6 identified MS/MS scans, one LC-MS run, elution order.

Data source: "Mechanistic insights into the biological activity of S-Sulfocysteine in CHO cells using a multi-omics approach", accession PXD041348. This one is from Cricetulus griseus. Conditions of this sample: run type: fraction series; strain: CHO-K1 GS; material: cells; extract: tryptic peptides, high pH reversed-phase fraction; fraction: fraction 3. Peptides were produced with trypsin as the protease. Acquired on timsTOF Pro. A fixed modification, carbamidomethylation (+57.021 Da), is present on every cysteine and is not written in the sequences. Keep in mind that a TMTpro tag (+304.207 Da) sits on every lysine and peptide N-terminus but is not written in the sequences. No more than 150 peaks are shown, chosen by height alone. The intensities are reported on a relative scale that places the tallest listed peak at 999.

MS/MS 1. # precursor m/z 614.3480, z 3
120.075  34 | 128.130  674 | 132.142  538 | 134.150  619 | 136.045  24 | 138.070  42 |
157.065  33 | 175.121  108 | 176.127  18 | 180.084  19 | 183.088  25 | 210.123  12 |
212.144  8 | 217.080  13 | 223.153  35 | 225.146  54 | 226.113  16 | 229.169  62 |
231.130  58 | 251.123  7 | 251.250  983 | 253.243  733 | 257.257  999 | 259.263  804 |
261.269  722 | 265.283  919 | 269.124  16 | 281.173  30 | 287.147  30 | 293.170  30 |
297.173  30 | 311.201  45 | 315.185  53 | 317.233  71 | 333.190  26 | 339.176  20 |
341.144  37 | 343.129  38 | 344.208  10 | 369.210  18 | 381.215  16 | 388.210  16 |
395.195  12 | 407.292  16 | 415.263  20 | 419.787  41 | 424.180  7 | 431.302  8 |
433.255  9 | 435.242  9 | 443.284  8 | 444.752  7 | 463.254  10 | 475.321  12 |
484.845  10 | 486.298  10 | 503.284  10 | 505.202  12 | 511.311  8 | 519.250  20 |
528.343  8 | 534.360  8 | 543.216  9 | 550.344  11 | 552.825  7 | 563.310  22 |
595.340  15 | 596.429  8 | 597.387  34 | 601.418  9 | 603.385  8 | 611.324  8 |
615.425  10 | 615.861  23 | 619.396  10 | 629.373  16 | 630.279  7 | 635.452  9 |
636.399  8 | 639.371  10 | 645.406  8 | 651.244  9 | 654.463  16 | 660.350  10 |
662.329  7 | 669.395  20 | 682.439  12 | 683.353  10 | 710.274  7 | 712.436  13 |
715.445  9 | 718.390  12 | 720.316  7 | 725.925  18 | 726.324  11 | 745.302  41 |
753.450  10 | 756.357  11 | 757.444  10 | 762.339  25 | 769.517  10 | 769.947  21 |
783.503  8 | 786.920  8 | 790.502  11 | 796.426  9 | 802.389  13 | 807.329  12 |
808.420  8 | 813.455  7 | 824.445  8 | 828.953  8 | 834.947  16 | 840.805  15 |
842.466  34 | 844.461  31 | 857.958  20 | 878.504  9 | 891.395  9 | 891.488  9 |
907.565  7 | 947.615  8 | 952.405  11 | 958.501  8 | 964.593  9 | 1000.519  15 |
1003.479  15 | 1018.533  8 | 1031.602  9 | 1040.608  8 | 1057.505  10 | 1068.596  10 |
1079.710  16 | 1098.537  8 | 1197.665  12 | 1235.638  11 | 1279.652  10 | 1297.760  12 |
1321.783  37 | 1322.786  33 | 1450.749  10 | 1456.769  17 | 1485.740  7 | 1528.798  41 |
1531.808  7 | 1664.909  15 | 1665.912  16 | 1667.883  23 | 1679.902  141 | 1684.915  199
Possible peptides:
  TKLQNEQSER - 90%
Monoisotopic mass: 1840.0300 Da
Fragment ions: y1 175.121; y4 519.250; y6 762.339; y8 1003.479; y9++ 718.390; b2++ 419.787; b4 1079.710; b5++ 597.387; b7++ 725.925; y4-H2O++ 251.123; y5-H2O 630.279; y6-NH3 745.302; reporter 128.130; reporter 132.142; reporter 134.150

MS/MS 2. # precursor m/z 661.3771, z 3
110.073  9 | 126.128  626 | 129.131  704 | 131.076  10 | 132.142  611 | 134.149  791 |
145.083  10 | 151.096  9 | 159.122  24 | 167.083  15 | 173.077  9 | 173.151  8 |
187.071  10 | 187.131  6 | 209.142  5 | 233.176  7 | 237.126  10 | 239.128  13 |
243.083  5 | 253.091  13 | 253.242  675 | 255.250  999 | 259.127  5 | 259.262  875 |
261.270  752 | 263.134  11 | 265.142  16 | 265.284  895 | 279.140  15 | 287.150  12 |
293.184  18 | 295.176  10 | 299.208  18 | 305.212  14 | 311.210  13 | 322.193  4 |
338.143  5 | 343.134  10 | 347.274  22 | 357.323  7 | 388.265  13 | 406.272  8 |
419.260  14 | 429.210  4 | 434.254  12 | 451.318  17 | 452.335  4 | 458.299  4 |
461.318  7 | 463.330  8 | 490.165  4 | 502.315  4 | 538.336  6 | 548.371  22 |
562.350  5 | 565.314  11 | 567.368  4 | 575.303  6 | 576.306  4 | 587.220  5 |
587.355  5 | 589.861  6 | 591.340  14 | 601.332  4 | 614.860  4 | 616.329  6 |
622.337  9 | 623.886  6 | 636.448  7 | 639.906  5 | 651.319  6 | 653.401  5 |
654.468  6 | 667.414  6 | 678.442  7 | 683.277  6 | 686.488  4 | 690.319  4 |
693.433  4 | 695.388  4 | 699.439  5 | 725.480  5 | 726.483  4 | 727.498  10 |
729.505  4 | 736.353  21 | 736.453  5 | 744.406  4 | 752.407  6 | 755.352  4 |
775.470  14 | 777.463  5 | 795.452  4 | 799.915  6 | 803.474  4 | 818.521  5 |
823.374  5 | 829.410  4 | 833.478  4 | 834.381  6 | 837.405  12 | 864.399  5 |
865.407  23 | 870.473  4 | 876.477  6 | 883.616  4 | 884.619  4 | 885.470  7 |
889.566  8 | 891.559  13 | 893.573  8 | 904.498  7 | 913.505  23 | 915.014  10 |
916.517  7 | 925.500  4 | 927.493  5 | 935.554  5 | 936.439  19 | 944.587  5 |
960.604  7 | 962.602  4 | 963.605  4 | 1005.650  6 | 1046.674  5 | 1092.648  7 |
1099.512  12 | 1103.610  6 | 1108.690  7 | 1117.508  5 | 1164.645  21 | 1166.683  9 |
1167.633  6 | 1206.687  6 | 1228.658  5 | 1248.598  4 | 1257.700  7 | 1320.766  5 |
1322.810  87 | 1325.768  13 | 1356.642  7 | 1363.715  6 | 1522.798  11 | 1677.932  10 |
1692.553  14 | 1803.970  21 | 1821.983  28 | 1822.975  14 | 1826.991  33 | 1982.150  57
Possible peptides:
  EMGNEAYKK - 90%
Monoisotopic mass: 1981.1124 Da
Fragment ions: y1 451.318; y2 883.616; y3 1046.674; y5++ 623.886; b1 434.254; b4 736.353; b5 865.407; b6 936.439; b7 1099.512; a5 837.405; whole tag 305.212; reporter 126.128; reporter 129.131; reporter 132.142; reporter 134.149; y2 13C 884.619

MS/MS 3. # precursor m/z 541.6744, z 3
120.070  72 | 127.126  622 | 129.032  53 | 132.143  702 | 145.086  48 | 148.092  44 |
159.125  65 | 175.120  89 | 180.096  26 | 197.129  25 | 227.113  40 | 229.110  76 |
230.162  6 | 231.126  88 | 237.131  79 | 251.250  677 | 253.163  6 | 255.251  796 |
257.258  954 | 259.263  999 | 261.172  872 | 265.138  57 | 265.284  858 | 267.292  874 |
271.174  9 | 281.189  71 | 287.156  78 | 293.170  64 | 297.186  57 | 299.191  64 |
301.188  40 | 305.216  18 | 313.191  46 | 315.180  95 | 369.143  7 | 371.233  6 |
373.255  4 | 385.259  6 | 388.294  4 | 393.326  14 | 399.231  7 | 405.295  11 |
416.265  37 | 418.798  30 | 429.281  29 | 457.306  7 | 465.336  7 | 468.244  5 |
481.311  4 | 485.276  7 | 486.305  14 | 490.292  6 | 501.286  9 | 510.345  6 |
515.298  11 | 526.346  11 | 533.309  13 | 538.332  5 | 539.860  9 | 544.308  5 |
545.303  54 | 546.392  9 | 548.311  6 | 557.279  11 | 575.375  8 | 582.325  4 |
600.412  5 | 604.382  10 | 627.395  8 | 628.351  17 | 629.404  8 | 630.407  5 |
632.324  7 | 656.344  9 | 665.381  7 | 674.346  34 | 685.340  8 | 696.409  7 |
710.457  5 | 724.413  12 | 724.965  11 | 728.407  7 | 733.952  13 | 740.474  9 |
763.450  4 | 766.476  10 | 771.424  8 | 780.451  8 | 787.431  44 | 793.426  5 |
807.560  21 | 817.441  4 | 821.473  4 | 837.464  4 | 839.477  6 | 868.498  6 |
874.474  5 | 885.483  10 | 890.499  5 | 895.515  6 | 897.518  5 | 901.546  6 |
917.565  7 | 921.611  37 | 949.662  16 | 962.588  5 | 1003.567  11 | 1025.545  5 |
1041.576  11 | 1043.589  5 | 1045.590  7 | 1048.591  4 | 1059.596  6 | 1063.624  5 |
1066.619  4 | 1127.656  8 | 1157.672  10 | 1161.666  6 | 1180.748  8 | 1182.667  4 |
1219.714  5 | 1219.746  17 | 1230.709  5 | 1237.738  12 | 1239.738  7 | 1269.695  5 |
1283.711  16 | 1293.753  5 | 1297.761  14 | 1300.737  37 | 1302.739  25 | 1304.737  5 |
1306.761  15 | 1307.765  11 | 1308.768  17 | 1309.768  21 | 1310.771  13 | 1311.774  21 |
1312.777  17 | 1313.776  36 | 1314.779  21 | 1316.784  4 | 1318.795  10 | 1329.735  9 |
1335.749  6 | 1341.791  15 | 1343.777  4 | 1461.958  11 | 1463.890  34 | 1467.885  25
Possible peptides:
  VKLEEQLR - 90%
Monoisotopic mass: 1622.0012 Da
Fragment ions: y1 175.120; y3 416.265; y4 545.303; y5 674.346; y6 787.431; y7 1219.746; b2++ 418.798; b3 949.662; b4++ 539.860; b5++ 604.382; b7++ 724.965; y2-NH3 271.174; y3-NH3 399.231; y5-H2O 656.344; b6-NH3 1318.795; whole tag 305.216; reporter 127.126; reporter 132.143

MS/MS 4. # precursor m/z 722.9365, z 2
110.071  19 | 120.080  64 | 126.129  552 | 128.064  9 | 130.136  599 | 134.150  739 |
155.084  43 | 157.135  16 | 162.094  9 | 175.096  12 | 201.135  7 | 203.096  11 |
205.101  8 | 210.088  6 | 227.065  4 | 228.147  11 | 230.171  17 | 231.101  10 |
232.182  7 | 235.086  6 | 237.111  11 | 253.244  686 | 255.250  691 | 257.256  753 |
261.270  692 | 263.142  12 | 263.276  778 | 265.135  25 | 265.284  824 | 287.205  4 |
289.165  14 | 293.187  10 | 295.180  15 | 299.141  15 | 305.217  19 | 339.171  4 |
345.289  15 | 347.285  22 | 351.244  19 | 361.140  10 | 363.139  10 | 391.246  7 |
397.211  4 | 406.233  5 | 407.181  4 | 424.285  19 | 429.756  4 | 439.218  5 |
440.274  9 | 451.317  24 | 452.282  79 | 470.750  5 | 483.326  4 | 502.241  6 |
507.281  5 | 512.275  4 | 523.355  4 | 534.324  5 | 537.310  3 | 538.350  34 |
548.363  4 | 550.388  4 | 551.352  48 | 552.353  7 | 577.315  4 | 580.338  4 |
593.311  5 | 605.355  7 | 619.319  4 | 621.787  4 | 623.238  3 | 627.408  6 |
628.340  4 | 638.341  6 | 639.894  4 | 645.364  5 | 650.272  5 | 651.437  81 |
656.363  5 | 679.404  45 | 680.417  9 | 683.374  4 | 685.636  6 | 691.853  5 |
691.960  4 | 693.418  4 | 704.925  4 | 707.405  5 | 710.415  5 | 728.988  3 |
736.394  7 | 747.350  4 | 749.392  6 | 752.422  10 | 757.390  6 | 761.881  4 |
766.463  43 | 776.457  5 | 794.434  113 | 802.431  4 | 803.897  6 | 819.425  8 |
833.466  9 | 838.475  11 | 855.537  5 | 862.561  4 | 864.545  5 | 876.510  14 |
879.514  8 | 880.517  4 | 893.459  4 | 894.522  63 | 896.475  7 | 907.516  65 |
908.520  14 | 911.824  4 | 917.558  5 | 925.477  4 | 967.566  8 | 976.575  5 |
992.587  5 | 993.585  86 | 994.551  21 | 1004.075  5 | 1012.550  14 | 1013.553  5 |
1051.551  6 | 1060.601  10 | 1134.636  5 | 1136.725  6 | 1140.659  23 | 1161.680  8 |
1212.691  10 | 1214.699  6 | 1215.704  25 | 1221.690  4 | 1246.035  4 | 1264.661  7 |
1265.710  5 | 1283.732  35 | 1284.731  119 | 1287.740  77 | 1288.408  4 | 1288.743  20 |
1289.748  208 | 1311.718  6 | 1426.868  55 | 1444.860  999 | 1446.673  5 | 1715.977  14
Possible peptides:
  FVQDLSK - 90%
Monoisotopic mass: 1443.8583 Da
Fragment ions: y1 451.317; y2 538.350; y3 651.437; y4 766.463; y5 894.522; y6 993.585; b1 452.282; b2 551.352; b3 679.404; b4 794.434; b5 907.516; b6 994.551; y5-H2O 876.510; y6-NH3 976.575; a1 424.285; a2 523.355; precursor 1444.860; imm(F) 120.080; reporter 126.129; reporter 130.136; reporter 134.150; b2 13C 552.353; b5 13C 908.520

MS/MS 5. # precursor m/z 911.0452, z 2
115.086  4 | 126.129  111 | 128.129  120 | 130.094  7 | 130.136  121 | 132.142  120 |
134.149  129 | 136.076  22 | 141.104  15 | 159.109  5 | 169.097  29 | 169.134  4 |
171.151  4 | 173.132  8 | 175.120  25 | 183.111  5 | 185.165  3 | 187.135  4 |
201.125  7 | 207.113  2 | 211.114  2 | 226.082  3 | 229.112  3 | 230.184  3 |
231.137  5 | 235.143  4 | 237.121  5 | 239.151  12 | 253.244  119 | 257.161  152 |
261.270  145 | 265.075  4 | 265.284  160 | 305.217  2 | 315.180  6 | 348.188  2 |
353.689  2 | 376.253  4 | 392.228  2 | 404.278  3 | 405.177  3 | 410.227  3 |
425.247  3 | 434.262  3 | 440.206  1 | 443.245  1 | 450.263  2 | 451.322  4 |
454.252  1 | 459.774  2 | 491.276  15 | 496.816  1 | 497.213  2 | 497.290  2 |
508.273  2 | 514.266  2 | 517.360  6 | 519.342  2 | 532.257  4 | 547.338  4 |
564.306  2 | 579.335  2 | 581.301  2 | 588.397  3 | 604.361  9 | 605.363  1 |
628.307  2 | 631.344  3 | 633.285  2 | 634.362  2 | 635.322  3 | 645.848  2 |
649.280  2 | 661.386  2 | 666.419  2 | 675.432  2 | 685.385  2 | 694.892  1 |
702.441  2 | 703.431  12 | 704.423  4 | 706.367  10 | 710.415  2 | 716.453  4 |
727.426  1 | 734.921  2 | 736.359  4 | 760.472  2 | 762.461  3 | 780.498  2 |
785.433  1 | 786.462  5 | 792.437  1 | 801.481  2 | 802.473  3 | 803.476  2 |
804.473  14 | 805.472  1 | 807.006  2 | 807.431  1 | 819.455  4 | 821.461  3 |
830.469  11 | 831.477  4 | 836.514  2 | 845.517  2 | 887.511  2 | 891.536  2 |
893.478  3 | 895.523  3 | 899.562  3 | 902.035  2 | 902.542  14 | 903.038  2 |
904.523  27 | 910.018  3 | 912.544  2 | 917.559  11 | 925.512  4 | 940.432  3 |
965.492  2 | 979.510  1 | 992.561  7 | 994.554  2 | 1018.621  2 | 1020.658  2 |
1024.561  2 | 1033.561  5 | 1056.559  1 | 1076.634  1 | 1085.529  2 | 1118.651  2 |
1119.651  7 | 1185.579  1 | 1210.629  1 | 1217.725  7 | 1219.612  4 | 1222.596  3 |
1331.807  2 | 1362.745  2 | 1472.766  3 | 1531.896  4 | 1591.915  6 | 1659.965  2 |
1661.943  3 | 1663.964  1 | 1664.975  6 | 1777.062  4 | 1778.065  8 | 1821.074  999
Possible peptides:
  ADLVTIPAYVTVVR - 90%
Monoisotopic mass: 1820.0732 Da
Fragment ions: y1 175.120; y8 904.523; y10 1118.651; y11 1217.725; b1 376.253; b2 491.276; b3 604.361; b4 703.431; b5 804.473; b6 917.559; y2-NH3 257.161; b5-H2O 786.462; b6-H2O 899.562; a4 675.432; precursor-H2O++ 902.035; precursor-NH3++ 902.542; precursor 1821.074; imm(Y) 136.076; reporter 126.129; reporter 128.129; reporter 130.136; reporter 132.142; reporter 134.149; b3 13C 605.363; b5 13C 805.472; precursor-NH3++ 13C 903.038

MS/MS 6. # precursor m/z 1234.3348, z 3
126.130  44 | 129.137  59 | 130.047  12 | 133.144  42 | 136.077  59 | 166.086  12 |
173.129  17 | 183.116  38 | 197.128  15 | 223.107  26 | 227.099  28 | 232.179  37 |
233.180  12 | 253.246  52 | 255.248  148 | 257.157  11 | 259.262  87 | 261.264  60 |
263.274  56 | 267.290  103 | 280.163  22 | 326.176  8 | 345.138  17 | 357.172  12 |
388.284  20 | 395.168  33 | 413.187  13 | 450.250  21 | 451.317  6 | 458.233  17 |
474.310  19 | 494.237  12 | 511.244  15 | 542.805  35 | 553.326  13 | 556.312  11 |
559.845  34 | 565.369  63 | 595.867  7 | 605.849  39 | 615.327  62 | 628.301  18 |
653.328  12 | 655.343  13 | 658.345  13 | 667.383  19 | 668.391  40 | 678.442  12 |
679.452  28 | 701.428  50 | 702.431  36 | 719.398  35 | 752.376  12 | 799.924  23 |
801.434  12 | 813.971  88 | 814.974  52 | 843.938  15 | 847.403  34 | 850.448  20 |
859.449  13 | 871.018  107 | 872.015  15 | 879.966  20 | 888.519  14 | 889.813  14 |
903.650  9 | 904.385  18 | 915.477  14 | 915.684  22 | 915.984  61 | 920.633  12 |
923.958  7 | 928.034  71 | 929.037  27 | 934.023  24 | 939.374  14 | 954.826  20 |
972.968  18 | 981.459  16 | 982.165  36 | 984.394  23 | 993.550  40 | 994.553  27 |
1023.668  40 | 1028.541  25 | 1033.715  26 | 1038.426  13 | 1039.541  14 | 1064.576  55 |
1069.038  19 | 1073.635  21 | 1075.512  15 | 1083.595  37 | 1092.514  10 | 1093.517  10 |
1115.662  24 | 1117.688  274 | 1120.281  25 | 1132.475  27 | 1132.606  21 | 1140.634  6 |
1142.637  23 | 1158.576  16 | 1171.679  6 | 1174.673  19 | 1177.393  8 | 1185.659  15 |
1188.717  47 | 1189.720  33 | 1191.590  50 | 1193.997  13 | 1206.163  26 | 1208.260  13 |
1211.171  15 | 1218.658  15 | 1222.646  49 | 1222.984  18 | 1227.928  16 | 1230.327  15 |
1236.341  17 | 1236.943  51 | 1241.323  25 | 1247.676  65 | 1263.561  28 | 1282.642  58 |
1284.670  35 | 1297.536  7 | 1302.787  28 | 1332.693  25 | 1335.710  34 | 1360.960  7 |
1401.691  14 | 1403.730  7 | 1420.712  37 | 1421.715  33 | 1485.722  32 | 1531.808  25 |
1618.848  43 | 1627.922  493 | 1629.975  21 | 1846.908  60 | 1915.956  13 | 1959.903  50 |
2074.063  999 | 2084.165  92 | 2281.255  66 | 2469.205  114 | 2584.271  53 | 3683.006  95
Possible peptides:
  SYLSQVTYSSPVTENLPEVNAPTQLINK - 90%
Monoisotopic mass: 3699.9857 Da
Fragment ions: y1 451.317; y2 565.369; y3 678.442; y7 1117.688; y8 1188.717; y9 1302.787; y10++ 701.428; y12 1627.922; y13++ 871.018; y14++ 928.034; y18 2281.255; b3 668.391; b7 1083.595; b10 1420.712; b14 1846.908; b16 2074.063; b21 2584.271; y8-NH3 1171.679; y18-NH3++ 1132.606; internal-PV 197.128; internal-TEN 345.138; imm(Y) 136.077; reporter 126.130; reporter 129.137; reporter 133.144; y8 13C 1189.720; b10 13C 1421.715